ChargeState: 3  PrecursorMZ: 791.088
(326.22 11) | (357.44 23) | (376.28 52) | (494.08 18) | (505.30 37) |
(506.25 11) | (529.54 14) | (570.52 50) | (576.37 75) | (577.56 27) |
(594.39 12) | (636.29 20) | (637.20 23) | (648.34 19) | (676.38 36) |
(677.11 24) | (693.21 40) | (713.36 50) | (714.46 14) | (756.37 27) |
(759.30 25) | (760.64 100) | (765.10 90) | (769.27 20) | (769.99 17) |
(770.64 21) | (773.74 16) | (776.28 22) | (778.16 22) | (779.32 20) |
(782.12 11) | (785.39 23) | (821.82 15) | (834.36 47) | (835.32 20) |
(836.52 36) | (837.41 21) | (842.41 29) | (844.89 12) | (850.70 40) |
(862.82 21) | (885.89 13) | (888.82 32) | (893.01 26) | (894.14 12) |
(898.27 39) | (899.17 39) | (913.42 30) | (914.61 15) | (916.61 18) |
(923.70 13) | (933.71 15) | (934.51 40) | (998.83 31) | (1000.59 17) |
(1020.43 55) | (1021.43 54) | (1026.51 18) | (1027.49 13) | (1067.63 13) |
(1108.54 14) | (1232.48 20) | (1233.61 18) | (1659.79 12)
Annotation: 376.28 (y(1)); 505.30 (y(2)); 576.37 (y(3)); 713.36 (y(4)); 357.44 (y(4)++); 842.41 (y(5)); 913.42 (y(6)); 1026.51 (y(7)); 570.52 (y(8)++); 676.38 (y(10)++); 769.27 (y(11)++); 862.82 (y(12)++); 648.34 (b(4)); 834.36 (b(5)); 1020.43 (b(6)); 1232.48 (b(8)); 765.10 (b(11)++); 998.83 (b(15)++); 756.37 (b(11)-H2O++); 898.27 (y(13)++ or b(13)++); 785.39 (precursor-H2O+++); 506.25 (y(2) iso1); 577.56 (y(3) iso1); 714.46 (y(4) iso1); 835.32 (b(5) iso1); 914.61 (y(6) iso1); 1027.49 (y(7) iso1); 1233.61 (b(8) iso1)
Rank 1: [+229.1629]-EAFAWWPDLLAEHAEK[+229.1629]
Probability correct: 99%
Monoisotopic mass: 2370.2414 Da | Share of listed intensity explained: 51% | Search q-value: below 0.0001 | Protein: Calcium-dependent secretion activator 2 (Cadps2, Q8BYR5) | Protein's organism: Mus musculus | Neutral mass: 2370.242 Da

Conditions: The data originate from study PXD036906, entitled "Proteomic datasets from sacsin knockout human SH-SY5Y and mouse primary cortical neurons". The sample originates from Mus musculus. Protease used: trypsin. Peptides were fragmented with CID. The fragment scans are low resolution (about ±0.5 m/z).